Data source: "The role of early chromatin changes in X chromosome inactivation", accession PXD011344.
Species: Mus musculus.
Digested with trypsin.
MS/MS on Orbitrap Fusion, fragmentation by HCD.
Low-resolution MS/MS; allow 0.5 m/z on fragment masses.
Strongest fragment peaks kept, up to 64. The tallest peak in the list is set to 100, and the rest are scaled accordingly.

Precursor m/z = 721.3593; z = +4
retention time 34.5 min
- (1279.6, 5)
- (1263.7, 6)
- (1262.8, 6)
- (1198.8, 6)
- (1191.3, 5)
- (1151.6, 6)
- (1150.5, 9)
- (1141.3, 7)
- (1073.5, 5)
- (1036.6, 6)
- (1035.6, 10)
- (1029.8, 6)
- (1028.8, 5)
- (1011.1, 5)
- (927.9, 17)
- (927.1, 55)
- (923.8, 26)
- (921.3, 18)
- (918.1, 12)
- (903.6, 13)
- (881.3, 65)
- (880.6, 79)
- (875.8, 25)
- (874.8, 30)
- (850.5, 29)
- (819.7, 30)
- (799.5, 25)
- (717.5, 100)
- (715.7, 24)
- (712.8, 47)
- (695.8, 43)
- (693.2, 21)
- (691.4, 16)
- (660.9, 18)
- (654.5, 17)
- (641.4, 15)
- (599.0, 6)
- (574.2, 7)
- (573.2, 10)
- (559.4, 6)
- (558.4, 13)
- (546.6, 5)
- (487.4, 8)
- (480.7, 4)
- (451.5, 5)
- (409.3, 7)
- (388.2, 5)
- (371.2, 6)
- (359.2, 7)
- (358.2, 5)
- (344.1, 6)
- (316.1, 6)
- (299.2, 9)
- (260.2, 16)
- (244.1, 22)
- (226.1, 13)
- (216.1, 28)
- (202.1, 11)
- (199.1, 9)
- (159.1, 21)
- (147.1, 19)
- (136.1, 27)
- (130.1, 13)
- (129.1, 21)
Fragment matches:
ion	m/z
y1-H2O	129.1
immonium Y	136.1
y1	147.1
a2	216.1
b2-H2O	226.1
b2	244.1
y2	260.2
b3	358.2
y3	359.2
y5	558.4
y5+i	559.4
b20^3 or y20^3	799.5
y7	850.5
y22^3	880.6
y23^3	923.8
y9	1035.6
y9+i	1036.6
y10	1150.5
y10+i	1151.6
y11	1279.6
Putative peptide: NENESEKRELVFKEDGQEYAQVIK
Confidence: almost certain
Mods: none; Monoisotopic mass: 2881.4094 Da; Precursor error: -0.4 ppm; Share of listed intensity explained: 33%; Cleavages seen: 11 of 23; Precursor neutral mass: 2881.408 Da; Residues the ladder does not order: E4-K13, G16-Q17, E18-Y19, A20-Q21